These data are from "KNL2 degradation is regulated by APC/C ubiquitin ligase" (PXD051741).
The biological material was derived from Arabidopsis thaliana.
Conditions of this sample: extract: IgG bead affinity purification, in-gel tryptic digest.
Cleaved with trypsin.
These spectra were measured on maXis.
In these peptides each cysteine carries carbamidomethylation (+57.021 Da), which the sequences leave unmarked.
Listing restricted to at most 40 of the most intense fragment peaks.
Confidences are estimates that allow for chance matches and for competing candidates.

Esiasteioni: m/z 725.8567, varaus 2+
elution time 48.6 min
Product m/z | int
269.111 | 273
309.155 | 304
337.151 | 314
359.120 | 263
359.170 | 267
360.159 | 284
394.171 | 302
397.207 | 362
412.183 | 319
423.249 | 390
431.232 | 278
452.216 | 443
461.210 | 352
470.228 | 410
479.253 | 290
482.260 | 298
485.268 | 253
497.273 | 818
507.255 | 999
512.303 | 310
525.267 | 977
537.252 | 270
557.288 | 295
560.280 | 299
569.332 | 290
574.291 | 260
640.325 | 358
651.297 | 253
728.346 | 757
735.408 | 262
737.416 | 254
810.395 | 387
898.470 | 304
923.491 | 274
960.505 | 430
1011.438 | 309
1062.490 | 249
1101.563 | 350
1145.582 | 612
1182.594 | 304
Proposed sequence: GEGPAIGIDLGTTYS
Confidence in the match: 90%
Molecular formula: C63H99N15O24; Precursor error: +0.1 ppm; Bonds covered: 5 of 14; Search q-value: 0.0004; Precursor neutral mass: 1449.699 Da; Peptide ends: one end was not made by the enzyme
Peak assignments:
* 269.111 = y2
* 394.171 = b5-H2O
* 412.183 = b5
* 497.273 = a6
* 507.255 = b6-H2O
* 525.267 = b6
* 810.395 = b9
* 923.491 = b10
* 1182.594 = b13